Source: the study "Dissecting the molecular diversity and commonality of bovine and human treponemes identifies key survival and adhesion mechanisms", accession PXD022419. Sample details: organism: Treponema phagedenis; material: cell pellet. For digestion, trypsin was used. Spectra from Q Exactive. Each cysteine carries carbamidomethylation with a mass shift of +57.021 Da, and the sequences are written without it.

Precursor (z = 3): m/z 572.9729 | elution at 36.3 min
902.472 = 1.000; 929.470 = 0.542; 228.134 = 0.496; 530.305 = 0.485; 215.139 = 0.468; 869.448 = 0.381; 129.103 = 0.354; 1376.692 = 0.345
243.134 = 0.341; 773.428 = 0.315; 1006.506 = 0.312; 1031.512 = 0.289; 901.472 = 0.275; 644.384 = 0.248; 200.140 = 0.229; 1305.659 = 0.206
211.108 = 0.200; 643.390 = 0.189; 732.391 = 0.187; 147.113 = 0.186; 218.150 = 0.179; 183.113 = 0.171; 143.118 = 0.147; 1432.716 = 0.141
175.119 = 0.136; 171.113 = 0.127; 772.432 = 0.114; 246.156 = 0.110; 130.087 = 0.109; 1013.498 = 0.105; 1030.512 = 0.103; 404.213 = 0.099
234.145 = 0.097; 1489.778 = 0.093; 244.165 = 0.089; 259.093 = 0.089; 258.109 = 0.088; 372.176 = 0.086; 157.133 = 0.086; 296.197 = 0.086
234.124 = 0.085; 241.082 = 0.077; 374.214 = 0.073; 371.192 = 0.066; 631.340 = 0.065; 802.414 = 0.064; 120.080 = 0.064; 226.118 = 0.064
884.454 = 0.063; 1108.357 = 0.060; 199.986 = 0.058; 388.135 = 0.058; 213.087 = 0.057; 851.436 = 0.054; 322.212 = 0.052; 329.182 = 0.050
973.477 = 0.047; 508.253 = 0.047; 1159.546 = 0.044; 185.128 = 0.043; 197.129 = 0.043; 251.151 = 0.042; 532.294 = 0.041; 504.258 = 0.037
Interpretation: LNIAADIHHTNIGEAK
Est. probability: 0.99
Modifications: none
Precursor error: +0.8 ppm
Explained intensity: 35%
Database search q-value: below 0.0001
Interpreted peaks: 129.103 = y1-H2O | 130.087 = y1-NH3 | 147.113 = y1 | 200.140 = a2 | 211.108 = b2-NH3 | 218.150 = y2 | 228.134 = b2 | 258.109 = int AAD | 329.182 = y3-H2O | 371.192 = int IAAD | 404.213 = y4 | 631.340 = y6 | 732.391 = y7 | 802.414 = y15²⁺ | 851.436 = y8-H2O | 869.448 = y8 | 1006.506 = y9 | 1305.659 = y12 | 1376.692 = y13 | 1489.778 = y14
Probable second peptide in the scan: IEEELGVQAR, 2+, precursor 572.30. Ions: 175.119 = y1 | 243.134 = b2 | 246.156 = y2 | 372.176 = b3 | 374.214 = y3 | 530.305 = y5 | 643.390 = y6 | 772.432 = y7 | 901.472 = y8 | 1030.512 = y9